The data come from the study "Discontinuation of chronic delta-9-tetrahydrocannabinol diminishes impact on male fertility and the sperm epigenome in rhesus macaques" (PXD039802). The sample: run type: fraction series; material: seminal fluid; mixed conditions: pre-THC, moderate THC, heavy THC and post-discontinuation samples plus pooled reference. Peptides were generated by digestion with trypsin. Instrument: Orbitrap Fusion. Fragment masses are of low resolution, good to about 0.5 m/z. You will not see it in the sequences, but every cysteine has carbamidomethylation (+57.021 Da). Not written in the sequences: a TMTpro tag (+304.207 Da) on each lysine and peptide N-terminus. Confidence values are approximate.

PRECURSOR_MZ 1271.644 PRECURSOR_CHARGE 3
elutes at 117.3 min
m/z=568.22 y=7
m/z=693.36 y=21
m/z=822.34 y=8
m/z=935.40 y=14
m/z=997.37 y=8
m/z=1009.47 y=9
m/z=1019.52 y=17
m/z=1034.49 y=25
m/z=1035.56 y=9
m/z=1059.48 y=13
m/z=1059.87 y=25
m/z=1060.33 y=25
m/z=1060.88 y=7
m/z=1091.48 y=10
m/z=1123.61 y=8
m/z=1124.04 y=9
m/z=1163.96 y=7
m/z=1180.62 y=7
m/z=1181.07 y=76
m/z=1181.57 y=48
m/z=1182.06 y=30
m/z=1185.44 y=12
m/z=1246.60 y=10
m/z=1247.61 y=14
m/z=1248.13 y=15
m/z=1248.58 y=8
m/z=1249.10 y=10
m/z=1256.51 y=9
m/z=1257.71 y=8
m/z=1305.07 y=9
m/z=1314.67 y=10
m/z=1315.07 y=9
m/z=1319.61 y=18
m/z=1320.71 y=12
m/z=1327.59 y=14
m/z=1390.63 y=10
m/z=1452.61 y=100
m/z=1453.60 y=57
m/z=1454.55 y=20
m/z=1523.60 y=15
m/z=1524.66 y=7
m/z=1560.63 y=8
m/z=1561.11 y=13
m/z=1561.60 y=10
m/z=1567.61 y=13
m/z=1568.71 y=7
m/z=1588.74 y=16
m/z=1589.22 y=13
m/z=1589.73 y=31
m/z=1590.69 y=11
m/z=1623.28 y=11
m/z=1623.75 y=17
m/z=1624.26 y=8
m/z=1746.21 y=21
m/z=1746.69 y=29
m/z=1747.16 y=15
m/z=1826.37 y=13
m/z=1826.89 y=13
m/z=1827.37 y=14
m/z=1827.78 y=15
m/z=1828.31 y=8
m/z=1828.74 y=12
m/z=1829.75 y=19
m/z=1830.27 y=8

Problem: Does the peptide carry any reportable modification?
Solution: No, none.

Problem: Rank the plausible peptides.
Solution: SSVDELVGIDYSLMKDPVASTSNLDMDFR
Confidence: 99%

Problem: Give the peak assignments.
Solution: 568.22 y4 | 693.36 b4 | 822.34 b5 | 935.40 b6 | 997.37 y8 | 1034.49 b7 | 1035.56 b7 iso1 | 1091.48 b8 | 1124.04 b15^2+ | 1181.07 b16^2+ | 1185.44 y10 | 1247.61 y19^2+ | 1256.51 y11 | 1257.71 y11 iso1 | 1305.07 y20^2+ | 1314.67 b19^2+ | 1319.61 b10 | 1320.71 b10 iso1 | 1390.63 y22^2+ | 1452.61 y13 | 1453.60 y13 iso1 | 1561.11 y25^2+ | 1567.61 y14 | 1568.71 y14 iso1 | 1623.75 b25^2+ | 1746.69 b27^2+

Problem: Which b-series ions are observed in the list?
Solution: b4, b5, b6, b7, b8, b10, b15, b16, b19, b25 and b27.